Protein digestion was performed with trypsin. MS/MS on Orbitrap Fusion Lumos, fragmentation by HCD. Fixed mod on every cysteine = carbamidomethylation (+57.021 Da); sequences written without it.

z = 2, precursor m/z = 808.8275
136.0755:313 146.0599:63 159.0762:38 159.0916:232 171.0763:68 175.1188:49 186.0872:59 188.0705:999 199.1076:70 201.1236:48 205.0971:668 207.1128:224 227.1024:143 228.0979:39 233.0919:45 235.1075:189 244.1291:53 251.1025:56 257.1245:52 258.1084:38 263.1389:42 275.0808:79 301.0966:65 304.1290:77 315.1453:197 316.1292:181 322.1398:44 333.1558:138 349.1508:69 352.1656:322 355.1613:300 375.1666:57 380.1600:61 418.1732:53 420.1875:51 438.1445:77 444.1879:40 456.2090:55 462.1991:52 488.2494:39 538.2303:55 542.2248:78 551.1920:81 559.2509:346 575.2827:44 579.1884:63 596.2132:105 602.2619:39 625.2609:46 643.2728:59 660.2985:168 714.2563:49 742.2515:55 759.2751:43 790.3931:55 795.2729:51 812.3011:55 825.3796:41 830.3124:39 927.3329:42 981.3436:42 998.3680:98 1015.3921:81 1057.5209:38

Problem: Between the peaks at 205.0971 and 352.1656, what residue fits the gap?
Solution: For a gap of 147.0685, the match is phenylalanine (F), with residue mass 147.0684.

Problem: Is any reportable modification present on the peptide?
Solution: Modifications to report: none.

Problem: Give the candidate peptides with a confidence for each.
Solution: GTCNYYANAYSFW (very strong)

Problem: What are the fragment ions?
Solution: 136.0755 -> imm Y; 159.0762 -> b2; 159.0916 -> imm W; 205.0971 -> y1; 257.1245 -> int ANA; 301.0966 -> b3-H2O; 304.1290 -> int AYS-H2O; 322.1398 -> int AYS; 349.1508 -> int YAN; 352.1656 -> y2; 420.1875 -> int YANA; 438.1445 -> int CNY; 579.1884 -> b5-NH3; 596.2132 -> b5; 602.2619 -> y4; 742.2515 -> b6-NH3; 759.2751 -> b6; 812.3011 -> b7-H2O; 830.3124 -> b7; 927.3329 -> b8-NH3; 998.3680 -> b9-NH3; 1015.3921 -> b9

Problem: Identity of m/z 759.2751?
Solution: m/z 759.2751 represents b6, namely the first 6 residues (GTCNYY), charge 1+.